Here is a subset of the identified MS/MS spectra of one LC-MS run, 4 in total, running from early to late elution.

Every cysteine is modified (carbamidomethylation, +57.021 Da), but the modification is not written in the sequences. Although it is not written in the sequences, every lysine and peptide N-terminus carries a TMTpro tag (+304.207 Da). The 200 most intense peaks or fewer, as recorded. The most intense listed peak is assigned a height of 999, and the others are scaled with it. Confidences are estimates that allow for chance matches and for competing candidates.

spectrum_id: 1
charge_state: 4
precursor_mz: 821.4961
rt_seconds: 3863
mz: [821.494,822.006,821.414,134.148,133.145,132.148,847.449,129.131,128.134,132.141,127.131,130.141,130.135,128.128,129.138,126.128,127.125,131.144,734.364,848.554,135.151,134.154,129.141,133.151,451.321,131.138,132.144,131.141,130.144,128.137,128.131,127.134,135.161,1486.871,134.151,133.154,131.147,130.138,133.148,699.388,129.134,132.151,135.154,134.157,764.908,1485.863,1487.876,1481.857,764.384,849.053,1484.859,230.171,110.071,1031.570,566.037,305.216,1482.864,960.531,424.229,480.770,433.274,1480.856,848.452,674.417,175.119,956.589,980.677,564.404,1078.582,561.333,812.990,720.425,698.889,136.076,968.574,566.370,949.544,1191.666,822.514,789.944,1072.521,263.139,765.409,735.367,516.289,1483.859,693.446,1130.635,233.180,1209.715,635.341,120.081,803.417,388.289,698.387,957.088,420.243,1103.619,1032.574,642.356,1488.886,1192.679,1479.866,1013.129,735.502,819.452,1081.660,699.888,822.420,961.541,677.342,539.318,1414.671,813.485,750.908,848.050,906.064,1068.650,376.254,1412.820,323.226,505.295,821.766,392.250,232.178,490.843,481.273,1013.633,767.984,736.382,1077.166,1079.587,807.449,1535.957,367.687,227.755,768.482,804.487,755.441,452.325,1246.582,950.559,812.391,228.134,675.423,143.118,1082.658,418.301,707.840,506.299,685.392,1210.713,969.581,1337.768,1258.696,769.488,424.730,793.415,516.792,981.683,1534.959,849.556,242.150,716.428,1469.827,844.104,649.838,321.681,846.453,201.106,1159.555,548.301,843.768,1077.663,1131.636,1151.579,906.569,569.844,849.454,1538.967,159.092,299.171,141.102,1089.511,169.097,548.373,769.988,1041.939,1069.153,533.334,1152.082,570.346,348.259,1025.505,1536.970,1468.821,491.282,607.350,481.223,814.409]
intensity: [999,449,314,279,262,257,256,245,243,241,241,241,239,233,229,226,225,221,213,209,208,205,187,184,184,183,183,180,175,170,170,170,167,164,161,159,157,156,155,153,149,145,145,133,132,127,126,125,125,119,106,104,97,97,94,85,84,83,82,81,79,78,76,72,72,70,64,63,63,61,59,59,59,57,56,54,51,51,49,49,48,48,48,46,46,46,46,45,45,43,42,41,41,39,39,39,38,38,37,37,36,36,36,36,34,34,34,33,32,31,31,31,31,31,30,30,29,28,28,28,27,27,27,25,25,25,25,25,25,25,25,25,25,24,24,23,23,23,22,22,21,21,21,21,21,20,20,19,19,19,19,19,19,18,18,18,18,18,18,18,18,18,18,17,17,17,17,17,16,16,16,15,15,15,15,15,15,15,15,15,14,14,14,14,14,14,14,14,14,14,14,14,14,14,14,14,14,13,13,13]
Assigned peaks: y(1) (451.32) | y(3) (980.68) | y(3)++ (490.84) | y(5)++ (735.50) | y(7)++ (848.55) | y(7)+++ (566.04) | y(8)++ (906.06) | y(9)++ (956.59) | y(10)++ (1013.13) | y(11)++ (1077.17) | b(1) (420.24) | b(2) (491.28) | b(3) (548.30) | b(4) (677.34) | b(5) (734.36) | b(6) (847.45) | b(7) (960.53) | b(8) (1031.57) | b(9) (1130.64) | b(10) (1258.70) | y(11)-NH3++ (1068.65) | b(18)-H2O++ (1191.67) | a(1) (392.25) | a(6) (819.45) | p++++ (821.49) | int. AVQ (299.17) | int. PEGK (716.43) | int. PEGKP (813.49) | intact tag (305.22) | reporter ion (126.13) | reporter ion (127.13) | reporter ion (127.13) | reporter ion (127.13) | reporter ion (128.13) | reporter ion (128.13) | reporter ion (128.13) | reporter ion (128.14) | reporter ion (129.13) | reporter ion (129.13) | reporter ion (129.14) | reporter ion (129.14) | reporter ion (130.14) | reporter ion (130.14) | reporter ion (130.14) | reporter ion (130.14) | reporter ion (131.14) | reporter ion (131.14) | reporter ion (131.14) | reporter ion (131.15) | reporter ion (132.14) | reporter ion (132.14) | reporter ion (132.15) | reporter ion (132.15) | reporter ion (133.15) | reporter ion (133.15) | reporter ion (133.15) | reporter ion (133.15) | reporter ion (134.15) | reporter ion (134.15) | reporter ion (134.15) | reporter ion (134.16) | reporter ion (135.15) | reporter ion (135.15) | reporter ion (135.16) | y(1) 13C (452.33) | y(7)+++ 13C (566.37) | b(5) 13C (735.37) | b(6) 13C (848.45) | y(7)++ 13C (849.05) | b(6) 13C2 (849.45) | y(7)++ 13C2 (849.56) | y(8)++ 13C (906.57) | y(9)++ 13C (957.09) | b(7) 13C (961.54) | y(3) 13C (981.68) | y(10)++ 13C (1013.63) | b(8) 13C (1032.57) | y(11)-NH3++ 13C (1069.15) | y(11)++ 13C (1077.66) | b(9) 13C (1131.64)
Candidate: DAGEGLLAVQITDPEGKPKK (confidence 90%)
Calculated mass: 3281.9341 Da | Bonds covered: 16 of 19

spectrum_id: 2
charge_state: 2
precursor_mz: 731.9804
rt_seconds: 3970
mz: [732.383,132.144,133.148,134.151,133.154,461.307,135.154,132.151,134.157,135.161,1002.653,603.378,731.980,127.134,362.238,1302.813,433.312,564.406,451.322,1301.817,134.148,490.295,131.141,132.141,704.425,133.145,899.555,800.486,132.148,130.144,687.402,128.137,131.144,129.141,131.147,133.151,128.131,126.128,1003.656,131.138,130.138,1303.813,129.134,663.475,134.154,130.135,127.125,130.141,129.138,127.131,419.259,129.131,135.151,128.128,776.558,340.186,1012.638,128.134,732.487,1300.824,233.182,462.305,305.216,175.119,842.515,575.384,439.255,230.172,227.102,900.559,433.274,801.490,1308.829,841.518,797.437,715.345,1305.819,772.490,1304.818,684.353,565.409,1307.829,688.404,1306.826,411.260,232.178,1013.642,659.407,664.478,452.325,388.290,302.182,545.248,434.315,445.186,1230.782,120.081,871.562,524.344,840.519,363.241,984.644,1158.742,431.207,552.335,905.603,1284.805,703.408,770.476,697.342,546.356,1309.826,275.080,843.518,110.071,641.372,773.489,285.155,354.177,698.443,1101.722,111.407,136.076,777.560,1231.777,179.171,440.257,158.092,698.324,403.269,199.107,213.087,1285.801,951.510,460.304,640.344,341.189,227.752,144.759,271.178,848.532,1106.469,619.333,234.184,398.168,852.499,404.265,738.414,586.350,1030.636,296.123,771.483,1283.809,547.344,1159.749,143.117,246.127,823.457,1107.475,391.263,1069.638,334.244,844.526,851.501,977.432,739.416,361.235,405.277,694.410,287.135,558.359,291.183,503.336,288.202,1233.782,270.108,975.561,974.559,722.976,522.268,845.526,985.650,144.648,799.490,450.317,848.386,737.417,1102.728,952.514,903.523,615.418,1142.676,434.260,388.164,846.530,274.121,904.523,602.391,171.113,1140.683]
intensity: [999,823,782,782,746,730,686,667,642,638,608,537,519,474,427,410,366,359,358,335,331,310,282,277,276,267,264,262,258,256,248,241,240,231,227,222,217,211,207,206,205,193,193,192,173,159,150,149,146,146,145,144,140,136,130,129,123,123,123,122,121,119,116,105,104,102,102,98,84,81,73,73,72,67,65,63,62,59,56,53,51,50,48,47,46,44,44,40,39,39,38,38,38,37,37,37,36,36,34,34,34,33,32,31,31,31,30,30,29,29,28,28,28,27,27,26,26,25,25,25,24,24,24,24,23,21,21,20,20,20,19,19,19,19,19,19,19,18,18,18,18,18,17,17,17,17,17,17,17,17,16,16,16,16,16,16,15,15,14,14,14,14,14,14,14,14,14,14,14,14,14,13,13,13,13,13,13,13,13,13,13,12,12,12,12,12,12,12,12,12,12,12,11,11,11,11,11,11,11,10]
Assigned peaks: y(1) (451.32) | y(2) (564.41) | y(3) (663.48) | y(4) (776.56) | y(5) (905.60) | y(6) (1002.65) | y(7) (1101.72) | b(1) (362.24) | b(2) (461.31) | b(3) (558.36) | b(4) (687.40) | b(5) (800.49) | b(6) (899.56) | b(7) (1012.64) | y(6)-H2O (984.64) | a(1) (334.24) | a(2) (433.31) | a(4) (659.41) | a(5) (772.49) | a(6) (871.56) | p-H2O++ (722.98) | p++ (731.98) | int. PE-CO (199.11) | int. PE (227.10) | int. PEL (340.19) | int. VPEL (439.26) | intact tag (305.22) | reporter ion (126.13) | reporter ion (127.13) | reporter ion (127.13) | reporter ion (127.13) | reporter ion (128.13) | reporter ion (128.13) | reporter ion (128.13) | reporter ion (128.14) | reporter ion (129.13) | reporter ion (129.13) | reporter ion (129.14) | reporter ion (129.14) | reporter ion (130.14) | reporter ion (130.14) | reporter ion (130.14) | reporter ion (130.14) | reporter ion (131.14) | reporter ion (131.14) | reporter ion (131.14) | reporter ion (131.15) | reporter ion (132.14) | reporter ion (132.14) | reporter ion (132.15) | reporter ion (132.15) | reporter ion (133.15) | reporter ion (133.15) | reporter ion (133.15) | reporter ion (133.15) | reporter ion (134.15) | reporter ion (134.15) | reporter ion (134.15) | reporter ion (134.16) | reporter ion (135.15) | reporter ion (135.15) | reporter ion (135.16) | int. PEL 13C (341.19) | b(1) 13C (363.24) | a(2) 13C (434.32) | int. VPEL 13C (440.26) | y(1) 13C (452.33) | b(2) 13C (462.31) | y(2) 13C (565.41) | y(3) 13C (664.48) | b(4) 13C (688.40) | p++ 13C (732.49) | a(5) 13C (773.49) | y(4) 13C (777.56) | b(5) 13C (801.49) | b(6) 13C (900.56) | y(6)-H2O 13C (985.65) | y(6) 13C (1003.66) | b(7) 13C (1013.64) | y(7) 13C (1102.73)
Candidate: GVPELVLK (confidence 99%)
Calculated mass: 1461.9416 Da | Bonds covered: 7 of 7

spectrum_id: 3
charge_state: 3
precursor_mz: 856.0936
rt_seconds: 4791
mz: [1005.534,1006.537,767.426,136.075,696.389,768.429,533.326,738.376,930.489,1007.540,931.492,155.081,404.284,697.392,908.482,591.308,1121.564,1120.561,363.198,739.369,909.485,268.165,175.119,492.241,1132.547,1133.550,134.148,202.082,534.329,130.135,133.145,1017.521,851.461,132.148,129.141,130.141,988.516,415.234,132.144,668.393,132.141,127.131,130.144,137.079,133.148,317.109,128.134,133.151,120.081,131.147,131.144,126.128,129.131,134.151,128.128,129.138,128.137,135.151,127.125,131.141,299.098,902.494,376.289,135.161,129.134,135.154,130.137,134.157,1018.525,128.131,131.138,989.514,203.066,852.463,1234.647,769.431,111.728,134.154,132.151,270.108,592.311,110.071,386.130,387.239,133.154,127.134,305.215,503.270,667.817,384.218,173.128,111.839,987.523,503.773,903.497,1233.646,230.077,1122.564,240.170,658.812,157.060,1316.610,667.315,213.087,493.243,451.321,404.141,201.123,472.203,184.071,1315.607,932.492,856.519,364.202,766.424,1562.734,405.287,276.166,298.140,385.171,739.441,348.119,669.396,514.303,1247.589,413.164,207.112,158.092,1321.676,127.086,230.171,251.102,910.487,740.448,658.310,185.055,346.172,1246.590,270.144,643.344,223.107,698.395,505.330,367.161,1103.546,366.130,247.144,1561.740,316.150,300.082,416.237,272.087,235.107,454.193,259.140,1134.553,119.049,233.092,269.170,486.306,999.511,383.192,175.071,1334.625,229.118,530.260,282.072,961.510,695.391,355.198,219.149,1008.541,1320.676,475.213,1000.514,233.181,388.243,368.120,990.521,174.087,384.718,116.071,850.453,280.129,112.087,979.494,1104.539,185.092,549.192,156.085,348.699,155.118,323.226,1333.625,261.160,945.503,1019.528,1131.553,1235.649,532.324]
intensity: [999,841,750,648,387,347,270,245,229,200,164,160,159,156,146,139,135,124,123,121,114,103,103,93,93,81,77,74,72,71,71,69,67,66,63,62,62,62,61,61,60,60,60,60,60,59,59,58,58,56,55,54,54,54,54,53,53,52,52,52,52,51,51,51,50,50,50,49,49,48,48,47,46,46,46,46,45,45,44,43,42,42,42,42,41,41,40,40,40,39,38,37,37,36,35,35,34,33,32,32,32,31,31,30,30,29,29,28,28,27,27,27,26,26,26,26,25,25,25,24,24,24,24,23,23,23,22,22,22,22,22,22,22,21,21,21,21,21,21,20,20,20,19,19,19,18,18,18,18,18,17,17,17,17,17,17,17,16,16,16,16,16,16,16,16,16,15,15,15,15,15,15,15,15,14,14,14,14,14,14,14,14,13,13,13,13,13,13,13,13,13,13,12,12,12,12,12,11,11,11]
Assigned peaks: y(1) (175.12) | y(2) (276.17) | y(3) (363.20) | y(4) (492.24) | y(5) (591.31) | y(6) (738.38) | y(7) (851.46) | y(8) (908.48) | y(9) (1005.53) | y(9)++ (503.27) | y(10) (1120.56) | y(11) (1233.65) | y(12) (1320.68) | b(1) (404.28) | b(2) (533.33) | b(3) (696.39) | b(4) (767.43) | b(5) (930.49) | b(6) (1017.52) | b(7) (1132.55) | b(8) (1246.59) | b(9) (1333.63) | b(11) (1561.74) | y(1)-NH3 (158.09) | y(2)-NH3 (259.14) | y(3)-NH3 (346.17) | y(4)-NH3 (475.21) | y(9)-H2O (987.52) | y(9)-NH3 (988.52) | b(6)-H2O (999.51) | b(9)-H2O (1315.61) | a(1) (376.29) | a(2) (505.33) | a(3) (668.39) | a(5) (902.49) | int. PG-CO (127.09) | int. PG (155.08) | int. SL-CO (173.13) | int. NS-CO (174.09) | int. SD-CO (175.07) | int. NS-H2O (184.07) | int. SD-H2O (185.06) | int. DP-CO (185.09) | int. SL (201.12) | int. NS (202.08) | int. SD (203.07) | int. YA-CO (207.11) | int. DP (213.09) | int. FV-CO (219.15) | int. YS-CO (223.11) | int. LD (229.12) | int. DN (230.08) | int. YS-H2O (233.09) | int. YA (235.11) | int. FV (247.14) | int. YS (251.10) | int. LF (261.16) | int. PGL (268.17) | int. DPG (270.11) | int. SLD-H2O (298.14) | int. SDN-H2O (299.10) | int. SLD (316.15) | int. SDN (317.11) | int. YSD-H2O (348.12) | int. YSD (366.13) | int. LDPG (383.19) | int. SDNS (404.14) | int. PGLF (415.23) | int. PGLFV (514.30) | int. PGLFVE (643.34) | imm. R-NH3 (112.09) | imm. F (120.08) | imm. Y (136.08) | intact tag (305.22) | reporter ion (126.13) | reporter ion (127.13) | reporter ion (127.13) | reporter ion (127.13) | reporter ion (128.13) | reporter ion (128.13) | reporter ion (128.13) | reporter ion (128.14) | reporter ion (129.13) | reporter ion (129.13) | reporter ion (129.14) | reporter ion (129.14) | reporter ion (130.14) | reporter ion (130.14) | reporter ion (130.14) | reporter ion (130.14) | reporter ion (131.14) | reporter ion (131.14) | reporter ion (131.14) | reporter ion (131.15) | reporter ion (132.14) | reporter ion (132.14) | reporter ion (132.15) | reporter ion (132.15) | reporter ion (133.15) | reporter ion (133.15) | reporter ion (133.15) | reporter ion (133.15) | reporter ion (134.15) | reporter ion (134.15) | reporter ion (134.15) | reporter ion (134.16) | reporter ion (135.15) | reporter ion (135.15) | reporter ion (135.16) | imm. Y 13C (137.08) | int. PG 13C (156.09) | int. PGL 13C (269.17) | y(3) 13C (364.20) | b(1) 13C (405.29) | int. PGLF 13C (416.24) | y(4) 13C (493.24) | y(9)++ 13C (503.77) | b(2) 13C (534.33) | y(5) 13C (592.31) | a(3) 13C (669.40) | b(3) 13C (697.39) | b(3) 13C2 (698.40) | b(4) 13C (768.43) | b(4) 13C2 (769.43) | y(7) 13C (852.46) | a(5) 13C (903.50) | y(8) 13C (909.49) | y(8) 13C2 (910.49) | b(5) 13C (931.49) | b(5) 13C2 (932.49) | y(9)-NH3 13C (989.51) | y(9)-NH3 13C2 (990.52) | b(6)-H2O 13C (1000.51) | y(9) 13C (1006.54) | y(9) 13C2 (1007.54) | y(9) 13C3 (1008.54) | b(6) 13C (1018.53) | b(6) 13C2 (1019.53) | y(10) 13C (1121.56) | y(10) 13C2 (1122.56) | b(7) 13C (1133.55) | b(7) 13C2 (1134.55) | y(11) 13C (1234.65) | y(11) 13C2 (1235.65) | b(8) 13C (1247.59) | b(9)-H2O 13C (1316.61) | y(12) 13C (1321.68) | b(9) 13C (1334.63) | b(11) 13C (1562.73)
Candidate: VEYAYSDNSLDPGLFVESTR (confidence 99%)
Calculated mass: 2565.2560 Da | Bonds covered: 19 of 19

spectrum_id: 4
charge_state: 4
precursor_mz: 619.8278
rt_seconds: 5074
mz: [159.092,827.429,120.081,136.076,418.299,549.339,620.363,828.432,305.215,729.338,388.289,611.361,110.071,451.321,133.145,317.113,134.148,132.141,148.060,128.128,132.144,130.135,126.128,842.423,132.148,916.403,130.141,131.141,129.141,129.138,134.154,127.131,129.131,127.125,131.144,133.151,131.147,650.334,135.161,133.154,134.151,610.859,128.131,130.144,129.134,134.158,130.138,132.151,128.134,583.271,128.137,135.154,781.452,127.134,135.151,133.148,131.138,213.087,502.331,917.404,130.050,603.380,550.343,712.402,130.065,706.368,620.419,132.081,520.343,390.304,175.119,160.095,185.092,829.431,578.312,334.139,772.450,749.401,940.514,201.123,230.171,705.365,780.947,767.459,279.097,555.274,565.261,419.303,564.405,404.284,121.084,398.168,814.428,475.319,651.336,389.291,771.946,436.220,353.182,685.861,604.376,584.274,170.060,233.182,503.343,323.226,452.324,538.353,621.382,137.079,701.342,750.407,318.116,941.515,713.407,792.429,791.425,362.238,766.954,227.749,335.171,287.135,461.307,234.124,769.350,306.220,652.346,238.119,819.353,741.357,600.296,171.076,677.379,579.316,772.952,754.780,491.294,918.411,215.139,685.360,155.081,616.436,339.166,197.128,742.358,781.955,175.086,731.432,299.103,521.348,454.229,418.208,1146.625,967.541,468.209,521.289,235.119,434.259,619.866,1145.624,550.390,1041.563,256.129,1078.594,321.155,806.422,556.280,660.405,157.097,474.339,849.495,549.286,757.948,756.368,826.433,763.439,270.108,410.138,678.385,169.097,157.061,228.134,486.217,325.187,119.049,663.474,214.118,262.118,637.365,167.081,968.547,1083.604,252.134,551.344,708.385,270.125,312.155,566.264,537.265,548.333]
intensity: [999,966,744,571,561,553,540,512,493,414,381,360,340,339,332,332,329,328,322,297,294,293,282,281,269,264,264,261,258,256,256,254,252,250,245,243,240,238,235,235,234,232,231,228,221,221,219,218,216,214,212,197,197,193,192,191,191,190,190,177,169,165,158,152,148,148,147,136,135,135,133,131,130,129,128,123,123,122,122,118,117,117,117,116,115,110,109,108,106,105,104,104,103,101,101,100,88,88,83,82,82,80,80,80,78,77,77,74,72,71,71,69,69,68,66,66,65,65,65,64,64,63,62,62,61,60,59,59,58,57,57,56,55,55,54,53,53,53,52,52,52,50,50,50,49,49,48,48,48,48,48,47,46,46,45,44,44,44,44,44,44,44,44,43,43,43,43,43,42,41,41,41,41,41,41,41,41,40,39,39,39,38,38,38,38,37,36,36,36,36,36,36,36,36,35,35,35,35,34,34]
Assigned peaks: y(1) (148.06) | y(2) (334.14) | y(7) (819.35) | y(8) (916.40) | b(1) (418.30) | b(2) (549.34) | b(3) (712.40) | b(4) (827.43) | b(5) (940.51) | b(6) (1041.56) | b(8)++ (780.95) | y(1)-H2O (130.05) | b(8)-H2O++ (771.95) | a(1) (390.30) | int. PGT-H2O (238.12) | int. PPG (252.13) | int. PGT (256.13) | int. PPGT (353.18) | int. MYD (410.14) | int. PPGTT (454.23) | int. PGTTE (486.22) | int. PPGTTE (583.27) | imm. Y (136.08) | imm. W (159.09) | intact tag (305.22) | reporter ion (126.13) | reporter ion (127.13) | reporter ion (127.13) | reporter ion (127.13) | reporter ion (128.13) | reporter ion (128.13) | reporter ion (128.13) | reporter ion (128.14) | reporter ion (129.13) | reporter ion (129.13) | reporter ion (129.14) | reporter ion (129.14) | reporter ion (130.14) | reporter ion (130.14) | reporter ion (130.14) | reporter ion (130.14) | reporter ion (131.14) | reporter ion (131.14) | reporter ion (131.14) | reporter ion (131.15) | reporter ion (132.14) | reporter ion (132.14) | reporter ion (132.15) | reporter ion (132.15) | reporter ion (133.15) | reporter ion (133.15) | reporter ion (133.15) | reporter ion (133.15) | reporter ion (134.15) | reporter ion (134.15) | reporter ion (134.15) | reporter ion (134.16) | reporter ion (135.15) | reporter ion (135.15) | reporter ion (135.16) | imm. Y 13C (137.08) | imm. W 13C (160.10) | intact tag 13C (306.22) | b(1) 13C (419.30) | b(2) 13C (550.34) | b(2) 13C2 (551.34) | int. PPGTTE 13C (584.27) | b(3) 13C (713.41) | b(8)-H2O++ 13C (772.45) | b(8)-H2O++ 13C2 (772.95) | b(8)++ 13C (781.45) | b(8)++ 13C2 (781.96) | b(4) 13C (828.43) | b(4) 13C2 (829.43) | y(8) 13C (917.40) | y(8) 13C2 (918.41) | b(5) 13C (941.52)
Candidate: IMYDLTSKPPGTTEWE (confidence 99%)
Calculated mass: 2475.2853 Da | Bonds covered: 10 of 15

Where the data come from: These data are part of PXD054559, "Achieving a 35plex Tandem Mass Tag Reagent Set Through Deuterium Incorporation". Species: Homo sapiens. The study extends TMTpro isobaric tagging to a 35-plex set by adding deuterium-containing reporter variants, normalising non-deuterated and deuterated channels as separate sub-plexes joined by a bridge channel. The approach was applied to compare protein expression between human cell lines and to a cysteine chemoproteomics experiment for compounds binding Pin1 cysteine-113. Conditions of this sample: material: cells. The digestion used trypsin. The method of fragmentation was HCD.